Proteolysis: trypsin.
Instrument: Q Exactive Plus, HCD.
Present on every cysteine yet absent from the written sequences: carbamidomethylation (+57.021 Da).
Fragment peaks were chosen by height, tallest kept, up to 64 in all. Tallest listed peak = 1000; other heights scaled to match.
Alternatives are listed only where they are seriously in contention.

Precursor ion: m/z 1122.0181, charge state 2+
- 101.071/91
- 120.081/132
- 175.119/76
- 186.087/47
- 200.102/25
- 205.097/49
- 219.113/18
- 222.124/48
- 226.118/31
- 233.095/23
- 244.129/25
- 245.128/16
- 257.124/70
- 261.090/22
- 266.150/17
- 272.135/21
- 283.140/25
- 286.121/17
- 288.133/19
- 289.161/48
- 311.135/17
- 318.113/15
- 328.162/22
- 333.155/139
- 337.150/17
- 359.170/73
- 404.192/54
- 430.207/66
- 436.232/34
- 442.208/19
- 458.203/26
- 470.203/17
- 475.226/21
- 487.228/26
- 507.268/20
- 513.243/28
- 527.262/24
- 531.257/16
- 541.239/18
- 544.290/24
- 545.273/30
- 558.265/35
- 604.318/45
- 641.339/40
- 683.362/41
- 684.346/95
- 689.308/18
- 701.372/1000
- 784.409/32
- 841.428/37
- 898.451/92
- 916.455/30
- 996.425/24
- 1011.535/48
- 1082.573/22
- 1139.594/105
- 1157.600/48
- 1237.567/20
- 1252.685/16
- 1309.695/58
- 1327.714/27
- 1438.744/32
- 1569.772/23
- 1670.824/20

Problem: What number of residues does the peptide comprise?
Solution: 22 residues long.

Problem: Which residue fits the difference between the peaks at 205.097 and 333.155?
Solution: Gap: 128.058 | Match: glutamine (Q) | Residue mass: 128.059

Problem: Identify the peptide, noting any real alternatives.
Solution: {"FGQAATMEGIGAIGGT(+79.97)PPAFNR": "99%"}

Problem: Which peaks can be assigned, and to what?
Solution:
ion	m/z
Q immonium	101.07
F immonium	120.08
y1	175.12
int. GQ	186.09
int. QA	200.10
b2	205.10
int. AF	219.11
int. AAT-H2O	226.12
int. TM	233.10
int. AAT	244.13
int. GQA	257.12
int. ME	261.09
int. PPA	266.15
y2-NH3	272.14
y2	289.16
int. MEG	318.11
int. GQAA	328.16
b3	333.16
b4	404.19
int. PAFN	430.21
y3	436.23
b5-NH3	458.20
b5	475.23
y4	507.27
int. PPAFN	527.26
b6-H2O	558.27
y5	604.32
y6-NH3	684.35
b7-H2O	689.31
y6	701.37
y7-H3PO4	784.41
y8-H3PO4	841.43
y9-H3PO4	898.45
y9	996.43
y10-H3PO4	1011.54
y11-H3PO4	1082.57
y12-H3PO4	1139.59
y12	1237.57
y13-H3PO4	1252.69
y14-H3PO4	1309.70
y15-H3PO4	1438.74
y16-H3PO4	1569.77
y17-H3PO4	1670.82

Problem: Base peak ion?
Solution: It is y6 at m/z 701.372: the last 6 residues (PPAFNR), charge 1+.

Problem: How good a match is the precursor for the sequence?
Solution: Theoretical m/z 1122.0194; mass error -1.1 ppm.

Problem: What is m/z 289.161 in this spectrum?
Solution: At m/z 289.161 the ion is y2, which denotes the last 2 residues (NR), charge 1+.

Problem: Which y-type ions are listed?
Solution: y1, y2, y3, y4, y5, y6, y9 and y12.